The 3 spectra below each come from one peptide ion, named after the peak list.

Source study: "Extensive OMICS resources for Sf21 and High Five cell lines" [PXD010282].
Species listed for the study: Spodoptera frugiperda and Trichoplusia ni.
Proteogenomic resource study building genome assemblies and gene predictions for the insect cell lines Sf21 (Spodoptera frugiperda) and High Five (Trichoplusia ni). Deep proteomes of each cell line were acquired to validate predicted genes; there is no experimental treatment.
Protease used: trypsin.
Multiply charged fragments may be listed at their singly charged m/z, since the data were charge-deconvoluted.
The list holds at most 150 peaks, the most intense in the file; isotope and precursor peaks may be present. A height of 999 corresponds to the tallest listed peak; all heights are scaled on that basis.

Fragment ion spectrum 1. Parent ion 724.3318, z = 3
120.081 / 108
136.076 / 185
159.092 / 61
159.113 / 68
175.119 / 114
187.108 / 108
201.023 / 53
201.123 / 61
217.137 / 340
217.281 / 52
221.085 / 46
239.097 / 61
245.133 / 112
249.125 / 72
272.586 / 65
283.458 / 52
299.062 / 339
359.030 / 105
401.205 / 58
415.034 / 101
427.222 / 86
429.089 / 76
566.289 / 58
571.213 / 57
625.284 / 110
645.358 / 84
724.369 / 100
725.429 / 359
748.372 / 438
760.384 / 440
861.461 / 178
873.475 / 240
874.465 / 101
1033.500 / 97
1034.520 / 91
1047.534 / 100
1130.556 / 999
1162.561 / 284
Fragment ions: 175.12 = y1+, 645.36 = y5+, 760.38 = y6+, 873.48 = y7+, 1033.50 = y8+, 1130.56 = y9+, 245.13 = b2+, 217.14 = a2+, 120.08 = imm(F), 136.08 = imm(Y)
Best candidate: MIEFYDNQPC[Carbamidomethyl]IDLIEDR
Certainty: 90%

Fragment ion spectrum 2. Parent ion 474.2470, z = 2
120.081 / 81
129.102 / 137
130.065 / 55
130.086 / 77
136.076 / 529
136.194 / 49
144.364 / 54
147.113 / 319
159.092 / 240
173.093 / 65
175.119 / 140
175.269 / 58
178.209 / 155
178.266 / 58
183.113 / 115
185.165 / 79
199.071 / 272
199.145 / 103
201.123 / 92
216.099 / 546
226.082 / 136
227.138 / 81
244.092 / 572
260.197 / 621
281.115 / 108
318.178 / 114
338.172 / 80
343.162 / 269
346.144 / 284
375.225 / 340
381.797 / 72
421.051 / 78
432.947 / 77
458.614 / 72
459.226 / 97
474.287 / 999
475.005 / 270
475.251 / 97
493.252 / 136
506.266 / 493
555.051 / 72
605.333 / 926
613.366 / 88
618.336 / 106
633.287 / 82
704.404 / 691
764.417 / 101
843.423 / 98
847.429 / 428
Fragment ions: 147.11 = y1+, 260.20 = y2+, 375.23 = y3+, 506.27 = y4+, 605.33 = y5+, 704.40 = y6+, 244.09 = b2+, 343.16 = b3+, 129.10 = y1-H2O+, 130.09 = y1-NH3+, 226.08 = b2-H2O+, 216.10 = a2+, 199.15 = int VV, 346.14 = int VMD, 459.23 = int EVVM
Best candidate: NEVVMDLK
Certainty: 99%

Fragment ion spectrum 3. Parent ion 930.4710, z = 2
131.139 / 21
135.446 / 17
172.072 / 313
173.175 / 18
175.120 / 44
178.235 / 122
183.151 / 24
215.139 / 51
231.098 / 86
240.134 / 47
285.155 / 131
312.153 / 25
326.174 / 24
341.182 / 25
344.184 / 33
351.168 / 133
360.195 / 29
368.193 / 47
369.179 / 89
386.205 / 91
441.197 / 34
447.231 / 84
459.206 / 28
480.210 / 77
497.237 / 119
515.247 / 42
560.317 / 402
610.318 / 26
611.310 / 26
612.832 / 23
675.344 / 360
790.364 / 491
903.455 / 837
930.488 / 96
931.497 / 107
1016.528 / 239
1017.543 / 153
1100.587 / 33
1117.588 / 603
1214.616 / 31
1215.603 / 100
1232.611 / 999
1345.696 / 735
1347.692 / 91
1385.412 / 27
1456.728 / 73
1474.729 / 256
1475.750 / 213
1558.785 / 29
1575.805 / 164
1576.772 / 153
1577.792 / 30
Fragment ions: 175.12 = y1+, 360.20 = y3+, 447.23 = y4+, 560.32 = y5+, 675.34 = y6+, 790.36 = y7+, 903.46 = y8+, 1117.59 = y10+, 1232.61 = y11+, 1345.70 = y12+, 1474.73 = y13+, 172.07 = b2+, 285.16 = b3+, 386.21 = b4+, 515.25 = b5+, 1456.73 = y13-H2O+, 368.19 = b4-H2O+, 369.18 = b4-NH3+, 497.24 = b5-H2O+, 610.32 = b6-H2O+, 611.31 = b6-NH3+, 215.14 = int LT, 231.10 = int TE, 326.17 = int LTE-H2O, 344.18 = int LTE
Best candidate: GNLTELDTLLDDLSNAR
Certainty: 99%